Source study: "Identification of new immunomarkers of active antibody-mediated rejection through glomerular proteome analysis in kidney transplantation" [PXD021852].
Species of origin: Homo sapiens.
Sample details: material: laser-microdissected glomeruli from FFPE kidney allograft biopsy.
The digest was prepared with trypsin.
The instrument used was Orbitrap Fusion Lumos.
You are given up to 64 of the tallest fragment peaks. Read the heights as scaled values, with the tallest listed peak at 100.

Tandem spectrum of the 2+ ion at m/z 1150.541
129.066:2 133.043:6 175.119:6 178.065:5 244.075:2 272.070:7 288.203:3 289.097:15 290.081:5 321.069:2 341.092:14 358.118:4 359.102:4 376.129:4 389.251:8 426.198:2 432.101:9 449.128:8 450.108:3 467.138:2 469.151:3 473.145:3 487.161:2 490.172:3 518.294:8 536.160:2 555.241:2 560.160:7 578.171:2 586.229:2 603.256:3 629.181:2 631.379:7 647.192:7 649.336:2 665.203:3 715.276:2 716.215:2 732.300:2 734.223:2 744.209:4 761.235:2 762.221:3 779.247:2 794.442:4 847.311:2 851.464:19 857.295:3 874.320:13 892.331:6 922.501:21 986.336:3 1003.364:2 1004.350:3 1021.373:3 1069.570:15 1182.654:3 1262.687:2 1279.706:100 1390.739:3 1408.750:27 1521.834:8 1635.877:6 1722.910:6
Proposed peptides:
- EC(cam)C(cam)QSNLEPLFAGYIETLR (firm)
Modified residues: carbamidomethylation on C2 and carbamidomethylation on C3
Matched intensity: 86%
Bonds covered: 17 of 18
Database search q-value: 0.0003
Protein: Keratin, type II cuticular Hb3 (KRT83, P78385)
Position in protein: 150-168
Organism: Homo sapiens
Observed mass: 2299.067 Da
Order not fixed by the main ion series: E1-C2
Annotation: internal AG 129.07; immonium C(cam) 133.04; y1 175.12; b2-18 272.07; y2 288.20; internal C(cam)Q 289.10; b2 290.08; internal C(cam)C(cam) 321.07; internal C(cam)QS-18 358.12; internal C(cam)QS 376.13; y3 389.25; b3-18 432.10; internal C(cam)C(cam)Q 449.13; b3 450.11; internal C(cam)QSN 490.17; y4 518.29; internal C(cam)C(cam)QS 536.16; b4-18 560.16; b4 578.17; y5 631.38; b5-18 647.19; internal PLFAGY 649.34; b5 665.20; b6-18 761.24; b6-17 762.22; b6 779.25; y6 794.44; y7 851.46; b7-18 874.32; b7 892.33; y8 922.50; b8-18 1003.36; b8-17 1004.35; b8 1021.37; y9 1069.57; y10 1182.65; y11-17 1262.69; y11 1279.71; y12-18 1390.74; y12 1408.75; y13 1521.83; y14 1635.88; y15 1722.91